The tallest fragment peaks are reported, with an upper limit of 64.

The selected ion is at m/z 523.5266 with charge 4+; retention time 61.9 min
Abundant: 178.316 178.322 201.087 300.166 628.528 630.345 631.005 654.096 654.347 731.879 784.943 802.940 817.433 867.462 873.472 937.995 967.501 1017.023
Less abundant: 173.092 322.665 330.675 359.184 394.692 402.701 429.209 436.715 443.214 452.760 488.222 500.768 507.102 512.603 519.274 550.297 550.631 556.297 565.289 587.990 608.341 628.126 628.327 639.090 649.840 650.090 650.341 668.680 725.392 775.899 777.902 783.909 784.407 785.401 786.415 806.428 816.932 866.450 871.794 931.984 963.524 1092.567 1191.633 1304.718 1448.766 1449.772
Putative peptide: AEEILGHPVEVISGREEAR
Confidence: secure
Close rivals: none in contention
Mods: none; Formula: C89H147N27O31; Calculated monoisotopic mass: 2090.0756 Da; Share of listed intensity explained: 57%; Observed mass: 2090.077 Da; Order not shown by the fragments: H7-V9, S13-G14
Identified fragments: {"173.09": "a2", "201.09": "b2", "322.67": "z5²⁺", "330.68": "y5²⁺", "394.69": "z7²⁺", "402.70": "y7²⁺", "443.21": "b4", "488.22": "z4", "500.77": "z9²⁺", "512.60": "y14³⁺", "519.27": "precursor-NH3⁴⁺", "550.30": "y15³⁺", "550.63": "y15³⁺ iso1", "556.30": "b5", "565.29": "z10²⁺", "587.99": "y16³⁺", "630.35": "c6", "631.01": "y17³⁺", "668.68": "z18³⁺", "731.88": "z13²⁺", "802.94": "c15²⁺", "816.93": "z15²⁺", "817.43": "z15²⁺ iso1", "867.46": "c16²⁺", "873.47": "z16²⁺", "931.98": "c17²⁺", "938.00": "z17²⁺", "963.52": "c9", "967.50": "c18²⁺", "1092.57": "c10", "1191.63": "c11", "1304.72": "c12", "1448.77": "c14", "1449.77": "c14 iso1"}

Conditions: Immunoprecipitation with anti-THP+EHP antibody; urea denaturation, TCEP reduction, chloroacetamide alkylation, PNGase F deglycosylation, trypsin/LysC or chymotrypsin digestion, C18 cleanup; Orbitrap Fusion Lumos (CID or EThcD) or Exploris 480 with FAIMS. Experimental condition: organism: Homo sapiens; method: Orbitrap Fusion Lumos, trypsin digest, EThcD. For digestion, trypsin was used. Fragmentation by EThcD.